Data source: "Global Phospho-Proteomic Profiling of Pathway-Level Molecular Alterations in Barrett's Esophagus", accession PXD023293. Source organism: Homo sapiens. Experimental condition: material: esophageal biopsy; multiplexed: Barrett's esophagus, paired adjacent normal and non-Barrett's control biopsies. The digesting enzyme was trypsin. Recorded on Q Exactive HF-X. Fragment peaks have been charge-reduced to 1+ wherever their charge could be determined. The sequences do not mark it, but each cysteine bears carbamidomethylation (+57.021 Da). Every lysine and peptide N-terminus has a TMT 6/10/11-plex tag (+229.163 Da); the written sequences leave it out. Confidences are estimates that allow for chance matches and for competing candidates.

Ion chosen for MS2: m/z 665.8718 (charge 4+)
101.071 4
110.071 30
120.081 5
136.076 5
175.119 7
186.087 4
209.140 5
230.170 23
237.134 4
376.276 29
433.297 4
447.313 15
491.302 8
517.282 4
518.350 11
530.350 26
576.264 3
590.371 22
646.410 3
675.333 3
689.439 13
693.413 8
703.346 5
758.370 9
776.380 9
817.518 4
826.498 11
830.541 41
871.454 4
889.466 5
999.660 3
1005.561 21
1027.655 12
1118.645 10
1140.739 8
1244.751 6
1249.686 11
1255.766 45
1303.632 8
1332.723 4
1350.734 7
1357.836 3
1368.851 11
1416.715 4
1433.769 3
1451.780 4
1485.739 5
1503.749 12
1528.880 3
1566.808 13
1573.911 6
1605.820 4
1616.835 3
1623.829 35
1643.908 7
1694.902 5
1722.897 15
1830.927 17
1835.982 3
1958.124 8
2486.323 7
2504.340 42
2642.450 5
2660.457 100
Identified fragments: 175.12 = y1, 830.54 = y5, 1244.75 = y9, 1357.84 = y10, 1573.91 = y12, 1958.12 = y15, 517.28 = b3, 703.35 = b5, 1303.63 = b10, 1416.72 = b11, 1503.75 = b12, 1616.84 = b13, 1830.93 = b15, 1485.74 = b12-H2O, 2660.46 = parent, 230.17 = cleaved tag
Hits:
1) TGEADREVSEISIVDIANKR (confident, 99%)
Chemical formula: C107[13C]8H196N30[15N]2O39 | Error: +1.3 ppm | Explained intensity: 33% | Cleavages seen: 9 of 19 | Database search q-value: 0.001 | Protein: Golgin subfamily B member 1 (GOLGB1, Q14789) | Protein's organism: Homo sapiens | Observed mass: 2659.458 Da | Residues whose order the peaks leave open: T1-E3, A4-D5, R6-V8, S9-E10, V14-D15, I16-K19